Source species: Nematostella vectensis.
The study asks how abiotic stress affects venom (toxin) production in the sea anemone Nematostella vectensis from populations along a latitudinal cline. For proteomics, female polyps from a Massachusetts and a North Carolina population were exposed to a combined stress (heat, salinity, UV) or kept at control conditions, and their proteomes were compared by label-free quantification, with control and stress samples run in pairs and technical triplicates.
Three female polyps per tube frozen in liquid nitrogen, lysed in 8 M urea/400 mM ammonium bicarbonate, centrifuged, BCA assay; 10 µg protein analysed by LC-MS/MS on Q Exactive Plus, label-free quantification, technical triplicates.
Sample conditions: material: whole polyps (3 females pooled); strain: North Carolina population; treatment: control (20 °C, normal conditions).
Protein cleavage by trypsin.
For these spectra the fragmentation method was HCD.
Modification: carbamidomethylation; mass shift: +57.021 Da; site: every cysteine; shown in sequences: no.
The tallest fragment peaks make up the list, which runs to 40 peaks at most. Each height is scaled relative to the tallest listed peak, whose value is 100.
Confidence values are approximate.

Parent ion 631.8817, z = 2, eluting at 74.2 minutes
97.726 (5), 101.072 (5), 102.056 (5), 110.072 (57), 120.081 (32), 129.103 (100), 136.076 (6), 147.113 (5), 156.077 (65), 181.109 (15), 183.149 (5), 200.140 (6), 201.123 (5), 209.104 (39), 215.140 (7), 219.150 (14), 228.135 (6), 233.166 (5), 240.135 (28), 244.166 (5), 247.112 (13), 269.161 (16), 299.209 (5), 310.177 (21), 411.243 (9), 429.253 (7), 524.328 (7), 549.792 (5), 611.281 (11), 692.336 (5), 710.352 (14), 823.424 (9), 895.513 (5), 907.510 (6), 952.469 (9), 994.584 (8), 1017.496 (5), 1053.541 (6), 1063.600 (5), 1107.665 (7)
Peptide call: KAGVIDTPLVIH, 80%
Identified fragments: 156.077 (y1); 110.072 (imm. H); 240.135 (b3-NH3); 269.161 (y2); 994.584 (b10); 1107.665 (b11); 907.510 (y8); 200.140 (b2); 895.513 (b9); 1063.600 (y10)